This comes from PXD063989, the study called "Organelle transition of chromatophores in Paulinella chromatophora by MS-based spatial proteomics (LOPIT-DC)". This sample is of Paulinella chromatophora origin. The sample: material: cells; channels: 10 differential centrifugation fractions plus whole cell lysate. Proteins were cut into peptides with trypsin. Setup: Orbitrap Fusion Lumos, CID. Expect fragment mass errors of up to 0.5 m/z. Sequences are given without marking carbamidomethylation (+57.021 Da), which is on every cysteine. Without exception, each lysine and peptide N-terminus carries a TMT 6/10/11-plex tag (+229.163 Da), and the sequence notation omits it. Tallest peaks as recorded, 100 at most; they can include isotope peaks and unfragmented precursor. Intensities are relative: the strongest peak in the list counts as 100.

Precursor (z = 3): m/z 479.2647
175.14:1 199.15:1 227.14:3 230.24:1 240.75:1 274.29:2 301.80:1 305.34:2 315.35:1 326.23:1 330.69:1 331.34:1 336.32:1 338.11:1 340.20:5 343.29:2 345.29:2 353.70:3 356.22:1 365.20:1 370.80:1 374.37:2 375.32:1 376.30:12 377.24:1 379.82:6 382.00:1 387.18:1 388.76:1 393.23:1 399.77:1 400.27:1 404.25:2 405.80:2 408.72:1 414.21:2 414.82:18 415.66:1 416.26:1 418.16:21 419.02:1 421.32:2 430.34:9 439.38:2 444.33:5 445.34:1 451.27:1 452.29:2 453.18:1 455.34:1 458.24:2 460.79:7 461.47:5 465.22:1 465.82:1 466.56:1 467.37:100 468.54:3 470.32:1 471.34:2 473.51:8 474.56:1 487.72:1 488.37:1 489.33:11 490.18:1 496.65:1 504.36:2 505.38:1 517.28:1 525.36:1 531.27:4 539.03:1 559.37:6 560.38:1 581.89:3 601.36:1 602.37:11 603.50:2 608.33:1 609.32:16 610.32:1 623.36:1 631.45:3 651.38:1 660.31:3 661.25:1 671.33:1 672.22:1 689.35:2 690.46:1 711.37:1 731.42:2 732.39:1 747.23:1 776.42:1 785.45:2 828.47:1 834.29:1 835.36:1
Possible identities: {"AVAMSSTDGLVR": "99%"}
Modifications: only the fixed ones | Elemental formula: C57[13C]4H107N16[15N]O20S | Calculated monoisotopic mass: 1434.7704 Da | Share of listed intensity explained: 23% | Cleavages seen: 8 of 11 | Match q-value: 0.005 | Source protein: ATP synthase subunit beta (atpB, B1X3Z5) | Location: 68-79 | Order not fixed by the main ion series: A1-A3, G9-L10
Peak assignments: 418.16 = y8^2+, 602.37 = b4, 430.34 = b7-H2O^2+, 559.37 = y5, 379.82 = b6-H2O^2+, 444.33 = y4, 581.89 = b10^2+, 631.45 = b11^2+, 660.31 = y6, 471.34 = b3, 374.37 = y7^2+, 439.38 = b7^2+, 274.29 = y2, 603.50 = b4 isotope, 560.38 = y5 isotope, 661.25 = y6 isotope, 445.34 = y4 isotope